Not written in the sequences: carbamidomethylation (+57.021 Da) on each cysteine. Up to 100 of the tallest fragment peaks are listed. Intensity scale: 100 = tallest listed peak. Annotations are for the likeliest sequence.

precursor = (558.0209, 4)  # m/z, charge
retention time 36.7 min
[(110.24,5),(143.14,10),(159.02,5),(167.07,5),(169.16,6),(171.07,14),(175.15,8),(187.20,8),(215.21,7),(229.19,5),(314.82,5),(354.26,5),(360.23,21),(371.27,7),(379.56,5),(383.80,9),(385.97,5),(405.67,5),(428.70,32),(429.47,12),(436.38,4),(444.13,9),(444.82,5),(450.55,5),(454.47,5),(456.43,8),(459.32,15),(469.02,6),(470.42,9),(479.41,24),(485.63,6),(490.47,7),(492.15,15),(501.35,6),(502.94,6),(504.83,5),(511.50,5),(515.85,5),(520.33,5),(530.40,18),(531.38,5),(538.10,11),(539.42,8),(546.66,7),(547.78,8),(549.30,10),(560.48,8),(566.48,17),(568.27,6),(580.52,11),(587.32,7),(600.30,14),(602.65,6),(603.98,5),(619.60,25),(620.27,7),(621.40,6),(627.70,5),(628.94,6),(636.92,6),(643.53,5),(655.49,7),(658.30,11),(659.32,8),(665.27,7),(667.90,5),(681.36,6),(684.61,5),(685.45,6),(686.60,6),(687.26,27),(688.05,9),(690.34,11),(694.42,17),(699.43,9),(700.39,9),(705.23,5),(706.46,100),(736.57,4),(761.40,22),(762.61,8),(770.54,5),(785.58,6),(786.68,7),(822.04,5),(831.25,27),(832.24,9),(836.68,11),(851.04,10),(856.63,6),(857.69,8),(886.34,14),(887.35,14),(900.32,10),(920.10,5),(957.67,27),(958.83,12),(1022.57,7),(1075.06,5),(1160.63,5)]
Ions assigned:
110.24  imm(H)
143.14  a2
171.07  b2
175.15  y1
360.23  y3
459.32  y4
479.41  y9^2
530.40  y5
531.38  y5+i
547.78  y10^2
600.30  y17^3
636.92  b13^2
685.45  b14^2
687.26  y20^3
690.34  y6
699.43  a8
706.46  y21^3
761.40  y7
770.54  b16^2
831.25  y16^2
886.34  b18^2
957.67  y9
958.83  y9+i
Interpretation: LGGFGHGTTYSGHPVACAVANR
Match confidence: 0.99
Theoretical neutral mass: 2228.0545 Da; Precursor mass error: -0.0 ppm; Matched intensity: 41%; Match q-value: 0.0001; Measured neutral mass: 2228.054 Da; Order taken from the database: G3-G5, G7-G12, A20-N21

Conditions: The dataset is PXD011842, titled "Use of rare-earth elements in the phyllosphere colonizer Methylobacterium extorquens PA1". In terms of species, the sample is from Methylorubrum extorquens PA1. Experimental condition: strain: PA1; material: bacterial cells. Digestion: trypsin. Instrument: Orbitrap Fusion; fragmentation: HCD. MS2 resolution: low (0.5 m/z tolerance).